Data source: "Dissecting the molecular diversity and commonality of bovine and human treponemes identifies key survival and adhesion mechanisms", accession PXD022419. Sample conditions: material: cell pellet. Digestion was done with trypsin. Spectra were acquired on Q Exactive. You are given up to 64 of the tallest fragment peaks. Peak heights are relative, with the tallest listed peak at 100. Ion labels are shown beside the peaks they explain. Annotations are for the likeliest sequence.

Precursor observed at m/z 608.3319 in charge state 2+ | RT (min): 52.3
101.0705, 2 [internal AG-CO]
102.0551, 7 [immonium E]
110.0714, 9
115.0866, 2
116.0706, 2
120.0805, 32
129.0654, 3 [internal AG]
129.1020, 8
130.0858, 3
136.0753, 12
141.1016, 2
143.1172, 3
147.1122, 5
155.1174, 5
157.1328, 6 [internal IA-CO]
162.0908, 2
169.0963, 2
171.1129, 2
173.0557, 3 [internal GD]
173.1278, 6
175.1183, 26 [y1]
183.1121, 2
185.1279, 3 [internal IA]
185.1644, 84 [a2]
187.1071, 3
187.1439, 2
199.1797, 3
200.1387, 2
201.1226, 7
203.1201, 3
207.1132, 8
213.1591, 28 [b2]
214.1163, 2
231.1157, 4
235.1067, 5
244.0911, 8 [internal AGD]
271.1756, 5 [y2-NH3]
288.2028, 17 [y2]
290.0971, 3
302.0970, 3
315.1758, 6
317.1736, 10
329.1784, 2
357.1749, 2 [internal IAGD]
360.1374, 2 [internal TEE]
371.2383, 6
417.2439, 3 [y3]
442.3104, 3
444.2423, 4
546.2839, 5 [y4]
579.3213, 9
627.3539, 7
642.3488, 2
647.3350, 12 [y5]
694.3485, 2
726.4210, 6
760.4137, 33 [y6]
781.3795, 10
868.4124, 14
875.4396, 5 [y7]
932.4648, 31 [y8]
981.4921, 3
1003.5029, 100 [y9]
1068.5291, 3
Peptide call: VIAGDLTEELR, confident
Elemental formula: C52H90N14O19
Matched intensity: 63%
Bonds covered: 9 of 10
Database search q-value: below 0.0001
Residues whose order the peaks leave open: V1-I2